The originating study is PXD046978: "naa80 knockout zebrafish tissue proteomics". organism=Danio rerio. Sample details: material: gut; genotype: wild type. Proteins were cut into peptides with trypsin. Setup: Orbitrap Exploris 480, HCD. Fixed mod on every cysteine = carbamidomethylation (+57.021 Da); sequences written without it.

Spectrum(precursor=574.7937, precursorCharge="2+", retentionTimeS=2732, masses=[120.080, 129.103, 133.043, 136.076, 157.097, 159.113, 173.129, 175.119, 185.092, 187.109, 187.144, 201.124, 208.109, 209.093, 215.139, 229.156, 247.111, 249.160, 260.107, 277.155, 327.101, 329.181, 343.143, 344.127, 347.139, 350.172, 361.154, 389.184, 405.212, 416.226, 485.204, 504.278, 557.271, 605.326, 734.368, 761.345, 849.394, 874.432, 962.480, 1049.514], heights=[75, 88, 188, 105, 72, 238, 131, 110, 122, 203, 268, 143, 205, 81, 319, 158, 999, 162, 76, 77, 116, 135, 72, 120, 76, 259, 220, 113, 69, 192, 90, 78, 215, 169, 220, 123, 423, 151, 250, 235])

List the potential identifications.
VSLDETVTER (very high)

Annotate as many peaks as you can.
175.119 y1 | 405.212 y3 | 504.278 y4 | 605.326 y5 | 734.368 y6 | 849.394 y7 | 962.480 y8 | 1049.514 y9 | 187.109 b2 | 159.113 a2

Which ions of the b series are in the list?
b2.

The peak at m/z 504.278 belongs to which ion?
It is y4 at m/z 504.278: the last 4 residues (VTER), charge 1+.

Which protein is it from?
Glycine dehydrogenase (Decarboxylating), mitochondrial isoform X1 (gldc, A0AC58JHF1), residues 477 to 486.